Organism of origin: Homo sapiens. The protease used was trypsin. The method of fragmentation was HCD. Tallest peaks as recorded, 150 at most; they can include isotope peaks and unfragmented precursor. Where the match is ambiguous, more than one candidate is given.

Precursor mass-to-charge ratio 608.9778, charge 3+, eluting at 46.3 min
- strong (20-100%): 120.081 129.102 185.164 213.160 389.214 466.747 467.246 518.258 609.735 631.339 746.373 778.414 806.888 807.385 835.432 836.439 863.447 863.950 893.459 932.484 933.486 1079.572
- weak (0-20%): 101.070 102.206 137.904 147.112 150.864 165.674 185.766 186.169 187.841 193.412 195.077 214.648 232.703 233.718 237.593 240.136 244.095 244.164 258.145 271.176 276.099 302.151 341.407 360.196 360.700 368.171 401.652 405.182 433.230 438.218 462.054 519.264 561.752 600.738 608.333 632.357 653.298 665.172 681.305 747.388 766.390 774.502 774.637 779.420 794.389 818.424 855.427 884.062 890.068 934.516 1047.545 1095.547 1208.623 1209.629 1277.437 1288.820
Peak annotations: y1 147.112; y3 389.214; y4 518.258; y5 631.339; y6 778.414; y7 835.432; y8 932.484; y8^2+ 466.747; y13^2+ 806.888; b2 213.160; b3 360.196; b6 746.373; y1-18 129.102; y2-17 258.145; b7-18^2+ 438.218; a2 185.164; EN internal 244.095; FPG internal 302.151; M(+15.99)EK internal 405.182; Imm-Q 101.070; Imm-F 120.081; a2 iso1 186.169; y8^2+ iso1 467.246; y4 iso1 519.264; y6 iso1 779.420; y13^2+ iso1 807.385; y7 iso1 836.439; y8 iso1 933.486
Possible identities: {"VLM(+15.99)EKEFPGFLENQK": "99%"}
Mods: oxidation on M3 | Molecular formula: C83H129N19O25S | Intensity explained: 63% | Cleavages seen: 10 of 14 | Protein match: Protein S100-A10 (S100A10, P60903) | Position in protein: 33-47 | Species: Homo sapiens | Measured neutral mass: 1823.912 Da | Stretches of unproven order: V1-L2, E4-E6, N13-Q14